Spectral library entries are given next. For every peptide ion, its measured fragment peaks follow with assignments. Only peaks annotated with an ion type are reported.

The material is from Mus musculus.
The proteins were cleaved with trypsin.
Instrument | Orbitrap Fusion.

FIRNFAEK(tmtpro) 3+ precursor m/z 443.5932
120.081;1.000 Imm-F
233.165;0.156 a2
261.160;0.109 b2
305.215;0.223 whole tag
417.262;0.155 b3
451.321;0.511 y1
503.311;0.182 a4
531.306;0.305 b4
562.353;0.079 y2-18
580.364;0.309 y2
Confidence: confident, 99%

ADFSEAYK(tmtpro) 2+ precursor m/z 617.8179
120.081;1.000 Imm-F
136.076;0.089 Imm-Y
159.077;0.055 a2
173.093;0.020 internal-EA-28
183.077;0.023 internal-EA-18
187.072;0.160 b2
189.088;0.080 internal-SE-28
199.072;0.096 internal-SE-18
201.088;0.035 internal-EA
207.114;0.119 internal-FS-28
217.083;0.196 internal-SE
217.098;0.149 internal-FS-18
235.109;0.228 internal-FS
263.104;0.038 internal-DF
270.109;0.074 internal-SEA-18
288.120;0.149 internal-SEA
305.216;0.075 whole tag
316.130;0.021 b3-18
332.125;0.092 internal-DFS-18
334.141;0.063 b3
346.141;0.087 internal-FSE-18
350.136;0.048 internal-DFS
364.152;0.030 internal-FSE
403.163;0.055 b4-18
421.173;0.030 b4
435.189;0.017 internal-FSEA
451.322;0.670 y1
532.206;0.036 b5-18
614.385;0.554 y2
685.422;0.399 y3
796.454;0.043 y4-18
814.465;0.103 y4
901.497;0.077 y5
Confidence: confident, 99%